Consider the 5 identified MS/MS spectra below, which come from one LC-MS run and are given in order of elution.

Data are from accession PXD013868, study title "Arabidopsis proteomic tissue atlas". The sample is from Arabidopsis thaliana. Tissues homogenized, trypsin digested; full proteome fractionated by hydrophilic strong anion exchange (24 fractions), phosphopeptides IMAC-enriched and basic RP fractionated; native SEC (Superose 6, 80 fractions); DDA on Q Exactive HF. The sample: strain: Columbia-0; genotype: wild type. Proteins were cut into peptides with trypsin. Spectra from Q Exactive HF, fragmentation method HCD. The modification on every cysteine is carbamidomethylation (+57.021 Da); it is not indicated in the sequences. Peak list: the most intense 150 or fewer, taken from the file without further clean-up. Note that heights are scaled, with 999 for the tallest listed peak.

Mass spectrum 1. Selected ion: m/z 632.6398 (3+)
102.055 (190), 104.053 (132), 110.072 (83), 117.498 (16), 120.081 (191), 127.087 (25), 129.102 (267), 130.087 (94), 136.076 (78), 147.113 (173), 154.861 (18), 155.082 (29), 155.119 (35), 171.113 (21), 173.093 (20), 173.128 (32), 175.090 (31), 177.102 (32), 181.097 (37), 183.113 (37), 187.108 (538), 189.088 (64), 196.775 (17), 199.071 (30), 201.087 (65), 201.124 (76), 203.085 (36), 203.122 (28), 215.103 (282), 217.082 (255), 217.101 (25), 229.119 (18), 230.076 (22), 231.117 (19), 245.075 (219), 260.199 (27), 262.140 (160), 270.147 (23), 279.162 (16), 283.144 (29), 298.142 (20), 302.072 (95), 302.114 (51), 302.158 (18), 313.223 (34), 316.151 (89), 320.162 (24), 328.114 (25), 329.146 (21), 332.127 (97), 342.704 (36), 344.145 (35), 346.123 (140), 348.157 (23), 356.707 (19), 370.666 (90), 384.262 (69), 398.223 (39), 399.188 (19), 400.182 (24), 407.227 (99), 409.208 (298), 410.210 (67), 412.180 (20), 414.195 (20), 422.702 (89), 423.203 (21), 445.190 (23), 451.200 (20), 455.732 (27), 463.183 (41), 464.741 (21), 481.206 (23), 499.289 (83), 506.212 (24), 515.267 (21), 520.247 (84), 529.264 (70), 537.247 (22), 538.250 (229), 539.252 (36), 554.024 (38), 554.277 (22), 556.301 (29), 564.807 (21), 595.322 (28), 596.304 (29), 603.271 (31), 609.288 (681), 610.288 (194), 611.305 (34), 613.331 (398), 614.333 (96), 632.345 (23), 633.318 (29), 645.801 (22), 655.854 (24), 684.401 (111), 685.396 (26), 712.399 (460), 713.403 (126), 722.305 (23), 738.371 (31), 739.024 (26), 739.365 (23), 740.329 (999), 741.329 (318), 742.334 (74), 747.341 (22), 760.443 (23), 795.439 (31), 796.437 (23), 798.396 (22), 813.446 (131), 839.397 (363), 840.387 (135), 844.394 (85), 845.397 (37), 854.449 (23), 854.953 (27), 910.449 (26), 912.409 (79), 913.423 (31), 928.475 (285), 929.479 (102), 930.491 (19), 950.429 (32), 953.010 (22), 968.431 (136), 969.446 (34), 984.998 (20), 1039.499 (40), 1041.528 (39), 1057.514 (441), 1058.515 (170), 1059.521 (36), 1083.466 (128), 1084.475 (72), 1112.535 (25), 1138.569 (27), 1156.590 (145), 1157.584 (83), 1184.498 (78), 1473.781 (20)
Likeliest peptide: KALADGGVTDEVMAEFDK
Reliability: 0.99
Precursor mass error: -0.4 ppm
Bond coverage: 14 of 17
Fragment ions: imm E 102.055, imm M 104.053, imm F 120.081, y1-H2O 129.102, y1-NH3 130.087, y1 147.113, int(AE-CO) 173.093, int(VT-CO) 173.128, int(MA-CO) 175.090, b2-NH3 183.113, int(TD-CO) 189.088, int(TD-H2O) 199.071, int(AE) 201.087, int(VT) 201.124, int(MA) 203.085, int(VM-CO) 203.122, int(TD) 217.082, int(EV) 229.119, int(DGG) 230.076, int(VM) 231.117, int(DE) 245.075, y2 262.140, b6-NH3 2+ 270.147, int(VTD-H2O) 298.142, b3 313.223, int(VTD) 316.151, int(TDE-H2O) 328.114, int(DGGV) 329.146, int(MAE) 332.127, int(DEV) 344.145, int(TDE) 346.123, int(AEF) 348.157, b8 2+ 356.707, y6 2+ 370.666, b4 384.262, b9-H2O 2+ 398.223, b9 2+ 407.227, y3 409.208, y3 isotope 410.210, int(VTDE) 445.190, b10-H2O 2+ 455.732, int(AEFD) 463.183, b10 2+ 464.741, b5 499.289, b11 2+ 529.264, y4 538.250, y4 isotope 539.252, b7-H2O 595.322, b7-NH3 596.304, y5 609.288, y5 isotope 610.288, b7 613.331, b7 isotope 614.333, a8 684.401, b8 712.399, b8 isotope 713.403, y6 740.329, y6 isotope 741.329, y6 2nd isotope 742.334, b9-H2O 795.439, b9-H2O isotope 796.437, b9 813.446, y7 839.397, b10 928.475, b10 isotope 929.479, y8-H2O 950.429, y8 968.431, b11-H2O 1039.499, b11 1057.514, b11 isotope 1058.515, b11 2nd isotope 1059.521, y9 1083.466, y9 isotope 1084.475, b12-H2O 1138.569, b12 1156.590, b12 isotope 1157.584

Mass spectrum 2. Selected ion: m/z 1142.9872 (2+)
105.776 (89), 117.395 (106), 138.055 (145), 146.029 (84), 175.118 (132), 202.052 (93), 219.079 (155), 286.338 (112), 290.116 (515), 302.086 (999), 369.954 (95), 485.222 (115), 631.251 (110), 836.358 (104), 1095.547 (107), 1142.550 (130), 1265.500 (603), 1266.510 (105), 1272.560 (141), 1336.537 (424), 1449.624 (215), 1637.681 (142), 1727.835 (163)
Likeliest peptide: AM(+15.99)ALNMGMLASYDQSAEYM(+15.99)R
Reliability: 0.90
Precursor mass error: -1.5 ppm
Bond coverage: 8 of 19
Fragment ions: y1 175.118, b2 219.079, b3 290.116, y3 485.222, b6-NH3 631.251, b8 836.358, y10 1265.500, y10 isotope 1266.510, y11 1336.537, y12 1449.624, y14 1637.681

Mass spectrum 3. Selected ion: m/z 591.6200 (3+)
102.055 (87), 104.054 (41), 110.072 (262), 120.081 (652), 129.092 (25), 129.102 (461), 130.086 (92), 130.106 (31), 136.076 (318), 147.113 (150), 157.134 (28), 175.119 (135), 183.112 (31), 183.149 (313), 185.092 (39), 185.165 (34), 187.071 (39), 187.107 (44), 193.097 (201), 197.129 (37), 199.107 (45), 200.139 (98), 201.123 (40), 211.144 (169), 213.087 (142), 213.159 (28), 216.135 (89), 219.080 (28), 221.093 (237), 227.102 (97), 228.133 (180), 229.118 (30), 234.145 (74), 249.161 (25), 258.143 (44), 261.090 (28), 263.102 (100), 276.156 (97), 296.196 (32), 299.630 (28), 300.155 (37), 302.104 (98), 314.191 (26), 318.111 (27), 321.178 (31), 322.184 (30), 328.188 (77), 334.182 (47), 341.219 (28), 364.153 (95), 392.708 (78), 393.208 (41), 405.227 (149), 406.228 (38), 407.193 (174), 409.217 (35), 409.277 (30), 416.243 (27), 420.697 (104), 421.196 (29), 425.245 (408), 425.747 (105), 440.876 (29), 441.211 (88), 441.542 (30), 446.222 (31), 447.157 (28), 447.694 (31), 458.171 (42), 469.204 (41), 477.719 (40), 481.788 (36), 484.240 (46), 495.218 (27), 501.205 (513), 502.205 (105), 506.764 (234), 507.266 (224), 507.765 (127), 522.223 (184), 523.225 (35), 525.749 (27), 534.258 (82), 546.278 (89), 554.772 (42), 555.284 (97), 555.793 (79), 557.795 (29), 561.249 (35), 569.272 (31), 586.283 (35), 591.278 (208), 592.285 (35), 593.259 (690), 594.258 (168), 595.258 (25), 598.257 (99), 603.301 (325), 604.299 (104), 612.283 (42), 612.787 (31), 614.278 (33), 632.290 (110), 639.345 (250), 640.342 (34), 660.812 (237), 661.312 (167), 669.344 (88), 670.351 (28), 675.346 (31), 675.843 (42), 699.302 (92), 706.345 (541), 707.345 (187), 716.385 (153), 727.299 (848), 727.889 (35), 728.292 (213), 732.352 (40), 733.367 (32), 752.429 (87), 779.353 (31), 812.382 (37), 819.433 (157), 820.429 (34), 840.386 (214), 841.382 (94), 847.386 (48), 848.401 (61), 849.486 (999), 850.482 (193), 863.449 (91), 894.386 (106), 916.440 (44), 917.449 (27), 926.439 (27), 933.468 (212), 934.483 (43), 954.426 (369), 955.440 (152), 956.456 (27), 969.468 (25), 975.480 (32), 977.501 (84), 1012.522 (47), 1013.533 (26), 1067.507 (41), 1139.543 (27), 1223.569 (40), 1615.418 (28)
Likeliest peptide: NRDDPELNLLADMEK
Reliability: 0.99
Precursor mass error: -1.6 ppm
Bond coverage: 11 of 14
Fragment ions: imm E 102.055, imm M 104.054, y1-H2O 129.102, y1-NH3 130.086, y1-H2O isotope 130.106, y1 147.113, y2-H2O 258.143, y2 276.156, b5 2+ 299.630, int(LAD) 300.155, int(ADM) 318.111, int(LNL) 341.219, b6 2+ 364.153, y3 407.193, b7 2+ 420.697, b7 2+ isotope 421.196, int(ADME) 447.157, b8-NH3 2+ 469.204, b8 2+ 477.719, b4 501.205, b4 isotope 502.205, y4 522.223, y4 isotope 523.225, b9-NH3 2+ 525.749, b9 2+ 534.258, y5 593.259, y5 isotope 594.258, y5 2nd isotope 595.258, b5 598.257, a6 699.302, y6 706.345, y6 isotope 707.345, b6 727.299, y7 819.433, b7 840.386, b7 isotope 841.382, y8-NH3 916.440, y8-NH3 isotope 917.449, y8 933.468, b8 954.426, b9 1067.507

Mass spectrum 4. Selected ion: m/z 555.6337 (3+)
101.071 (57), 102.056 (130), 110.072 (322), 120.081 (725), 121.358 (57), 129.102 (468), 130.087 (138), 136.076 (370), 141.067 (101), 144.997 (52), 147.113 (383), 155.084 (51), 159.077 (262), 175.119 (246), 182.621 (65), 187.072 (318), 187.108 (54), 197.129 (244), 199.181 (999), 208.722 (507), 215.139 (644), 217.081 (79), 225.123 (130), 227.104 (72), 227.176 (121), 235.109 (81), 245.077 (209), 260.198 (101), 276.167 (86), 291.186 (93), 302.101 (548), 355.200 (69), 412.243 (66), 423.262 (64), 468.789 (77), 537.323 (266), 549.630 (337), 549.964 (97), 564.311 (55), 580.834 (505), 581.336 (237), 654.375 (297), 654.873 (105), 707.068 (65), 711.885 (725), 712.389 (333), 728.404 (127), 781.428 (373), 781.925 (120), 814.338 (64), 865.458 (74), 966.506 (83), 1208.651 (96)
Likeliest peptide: ELDFSHLLEHLRR
Reliability: 0.99
Precursor mass error: -0.1 ppm
Bond coverage: 8 of 12
Fragment ions: a1 102.056, imm H 110.072, imm F 120.081, y1 175.119, int(LL-CO) 199.181, a2 215.139, b2-H2O 225.123, int(LL) 227.176, int(FS) 235.109, y4 2+ 291.186, y6 2+ 412.243, y7 2+ 468.789, y8 2+ 537.323, precursor-H2O 3+ 549.630, precursor-H2O 3+ isotope 549.964, y9 2+ 580.834, y9 2+ isotope 581.336, y10 2+ 654.375, y10 2+ isotope 654.873, y11 2+ 711.885, y11 2+ isotope 712.389

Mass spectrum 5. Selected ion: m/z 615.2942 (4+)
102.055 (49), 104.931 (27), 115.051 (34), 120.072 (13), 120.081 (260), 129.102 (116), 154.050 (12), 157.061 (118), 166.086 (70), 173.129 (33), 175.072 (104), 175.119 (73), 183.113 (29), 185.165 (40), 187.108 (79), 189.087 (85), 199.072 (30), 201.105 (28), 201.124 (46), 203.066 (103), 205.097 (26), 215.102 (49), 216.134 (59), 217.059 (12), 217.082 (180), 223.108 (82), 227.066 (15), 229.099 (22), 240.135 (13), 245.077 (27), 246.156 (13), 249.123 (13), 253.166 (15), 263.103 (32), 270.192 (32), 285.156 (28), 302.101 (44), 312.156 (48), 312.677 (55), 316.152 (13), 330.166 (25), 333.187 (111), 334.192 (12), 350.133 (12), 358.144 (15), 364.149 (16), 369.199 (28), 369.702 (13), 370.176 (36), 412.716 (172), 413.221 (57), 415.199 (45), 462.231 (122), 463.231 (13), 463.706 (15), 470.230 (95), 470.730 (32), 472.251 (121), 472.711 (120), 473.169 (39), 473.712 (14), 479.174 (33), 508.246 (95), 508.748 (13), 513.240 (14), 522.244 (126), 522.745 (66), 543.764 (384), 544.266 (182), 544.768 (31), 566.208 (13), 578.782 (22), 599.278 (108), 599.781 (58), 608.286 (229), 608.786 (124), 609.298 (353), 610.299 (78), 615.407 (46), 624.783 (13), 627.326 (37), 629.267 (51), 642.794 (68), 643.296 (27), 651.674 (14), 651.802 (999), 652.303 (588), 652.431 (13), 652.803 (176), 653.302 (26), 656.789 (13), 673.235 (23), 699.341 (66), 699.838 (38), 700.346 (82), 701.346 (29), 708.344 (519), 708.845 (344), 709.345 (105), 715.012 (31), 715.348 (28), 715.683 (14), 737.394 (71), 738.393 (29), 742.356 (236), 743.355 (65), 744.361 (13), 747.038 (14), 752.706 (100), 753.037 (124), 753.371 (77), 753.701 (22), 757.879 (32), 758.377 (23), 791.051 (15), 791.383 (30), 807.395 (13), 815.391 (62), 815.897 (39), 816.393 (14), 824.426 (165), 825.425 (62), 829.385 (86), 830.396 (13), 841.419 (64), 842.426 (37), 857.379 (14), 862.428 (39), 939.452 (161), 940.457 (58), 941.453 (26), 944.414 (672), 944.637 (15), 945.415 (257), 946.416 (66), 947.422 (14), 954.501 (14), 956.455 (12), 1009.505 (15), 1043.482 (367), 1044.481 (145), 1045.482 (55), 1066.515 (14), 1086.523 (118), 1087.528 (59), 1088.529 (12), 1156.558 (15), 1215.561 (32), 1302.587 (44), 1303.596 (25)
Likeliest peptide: SDLRPMEDVLSEFDSKFESAR
Reliability: 0.99
Precursor mass error: -0.2 ppm
Bond coverage: 20 of 20
Fragment ions: imm E 102.055, imm F 120.081, int(LS-CO) 173.129, a2 175.072, y1 175.119, int(LS-H2O) 183.113, int(DV-CO) 187.108, int(SE-CO) 189.087, int(SE-H2O) 199.072, int(PM-CO) 201.105, int(LS) 201.124, b2 203.066, int(DV) 215.102, int(SK) 216.134, int(SE) 217.082, y4-NH3 2+ 223.108, int(ED-H2O) 227.066, int(PM) 229.099, int(ED) 245.077, y2 246.156, int(FD) 263.103, int(LR) 270.192, b5 2+ 285.156, int(LSE-H2O) 312.156, b3 316.152, int(LSE) 330.166, y3 333.187, y3 isotope 334.192, int(FDS) 350.133, int(PME) 358.144, int(SEF) 364.149, y6 2+ 369.199, y6 2+ isotope 369.702, y7 2+ 412.716, y7 2+ isotope 413.221, b7 2+ 415.199, y4 462.231, y4 isotope 463.231, b8-H2O 2+ 463.706, y8 2+ 470.230, y8 2+ isotope 470.730, b4 472.251, b8 2+ 472.711, int(PMED) 473.169, int(SEFD) 479.174, b9-H2O 2+ 513.240, b9 2+ 522.244, b9 2+ isotope 522.745, y9 2+ 543.764, y9 2+ isotope 544.266, y9 2+ 2nd isotope 544.768, b10 2+ 578.782, y10-H2O 2+ 599.278, y10-H2O 2+ isotope 599.781, y10 2+ 608.286, y10 2+ isotope 608.786, y5 609.298, y5 isotope 610.299, y11-H2O 2+ 642.794, y11-H2O 2+ isotope 643.296, y11 2+ 651.802, y11 2+ isotope 652.303, y11 2+ 2nd isotope 652.803, y11 2+ 3rd isotope 653.302, y12-H2O 2+ 699.341, y12-H2O 2+ isotope 699.838, b6 700.346, b6 isotope 701.346, y12 2+ 708.344, y12 2+ isotope 708.845, y12 2+ 2nd isotope 709.345, y18 3+ 715.012, y18 3+ isotope 715.348, y18 3+ 2nd isotope 715.683, y6 737.394, y6 isotope 738.393, y19 3+ 752.706, y19 3+ isotope 753.037, y19 3+ 2nd isotope 753.371, y19 3+ 3rd isotope 753.701, y13 2+ 757.879, y13 2+ isotope 758.377, y20 3+ 791.051, y20 3+ isotope 791.383, y7-NH3 807.395, y14 2+ 815.391, y14 2+ isotope 815.897, y14 2+ 2nd isotope 816.393, y7 824.426, y7 isotope 825.425, b7 829.385, y8 939.452, y8 isotope 940.457, y8 2nd isotope 941.453, b8 944.414, b8 isotope 945.415, b8 2nd isotope 946.416, b8 3rd isotope 947.422, b9 1043.482, b9 isotope 1044.481, b9 2nd isotope 1045.482, y9 1086.523, y9 isotope 1087.528, y9 2nd isotope 1088.529, b10 1156.558, y10 1215.561, y11 1302.587, y11 isotope 1303.596